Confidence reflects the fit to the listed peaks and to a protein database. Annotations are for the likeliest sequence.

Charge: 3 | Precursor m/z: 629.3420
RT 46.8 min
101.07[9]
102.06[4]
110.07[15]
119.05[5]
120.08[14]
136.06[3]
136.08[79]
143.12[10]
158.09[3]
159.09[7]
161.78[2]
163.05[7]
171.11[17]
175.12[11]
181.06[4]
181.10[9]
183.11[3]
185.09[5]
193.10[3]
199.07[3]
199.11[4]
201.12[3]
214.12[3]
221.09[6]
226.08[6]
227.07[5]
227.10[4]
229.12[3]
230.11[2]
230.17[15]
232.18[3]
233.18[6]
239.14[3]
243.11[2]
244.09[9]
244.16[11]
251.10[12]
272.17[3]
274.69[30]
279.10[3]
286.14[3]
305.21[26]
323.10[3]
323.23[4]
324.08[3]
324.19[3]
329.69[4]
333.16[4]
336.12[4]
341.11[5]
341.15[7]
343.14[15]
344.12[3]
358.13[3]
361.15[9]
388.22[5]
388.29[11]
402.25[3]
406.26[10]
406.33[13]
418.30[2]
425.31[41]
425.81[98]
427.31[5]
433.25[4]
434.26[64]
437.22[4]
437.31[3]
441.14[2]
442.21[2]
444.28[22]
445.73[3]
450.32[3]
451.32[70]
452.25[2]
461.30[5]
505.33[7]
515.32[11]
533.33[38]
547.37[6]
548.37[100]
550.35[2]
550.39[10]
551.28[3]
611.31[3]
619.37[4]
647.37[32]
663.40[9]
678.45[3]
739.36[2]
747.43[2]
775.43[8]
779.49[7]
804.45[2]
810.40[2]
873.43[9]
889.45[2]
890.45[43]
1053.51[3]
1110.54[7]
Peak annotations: 451.32 -> y1 +K(+304.21) | 548.37 -> y2 +P | 274.69 -> y2^2+ | 663.40 -> y3 +D | 434.26 -> b1 +(+304.21)-E | 533.33 -> b2 +V | 647.37 -> b3 +N | 775.43 -> b4 +Q | 890.45 -> b5 +D | 1053.51 -> b6 +Y | 1110.54 -> b7 +G | 515.32 -> b2-H2O | 873.43 -> b5-NH3 | 406.26 -> a1 | 505.33 -> a2 | 619.37 -> a3 | 747.43 -> a4 | 143.12 -> GL-CO internal | 171.11 -> GL internal | 193.10 -> YG-CO internal | 201.12 -> LD-CO internal | 214.12 -> VN internal | 221.09 -> YG internal | 229.12 -> LD internal | 243.11 -> NQ internal | 244.09 -> QD internal | 251.10 -> DY-CO internal | 279.10 -> DY internal | 286.14 -> GLD internal | 336.12 -> DYG internal | 358.13 -> NQD internal | 101.07 -> immonium Q | 102.06 -> immonium E | 136.08 -> immonium Y | 305.21 -> tag ion
Likeliest peptide: (+304.21)-EVNQDYGLDPK(+304.21)
ID confidence: 99%
Formula: C71[13C]14H134N16[15N]4O27
Calculated mass: 1885.0078 Da
Bond coverage: 10 of 10
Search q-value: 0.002
Protein match: Fumarate hydratase, mitochondrial (FH, P07954)
Residues: 105-115
Termini: one end was not made by the enzyme
Order not shown by the fragments: none

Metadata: Species of origin: Homo sapiens. PC3 cells treated with gemfibrozil or DMSO, heat-challenged at several temperatures, soluble proteins digested, TMT16 labelled and pooled per temperature, fractionated offline, analysed on a Q Exactive. Recorded for this sample: strain: PC3; fraction: 5. Enzyme: trypsin. MS2 spectra: HCD, acquired on Q Exactive.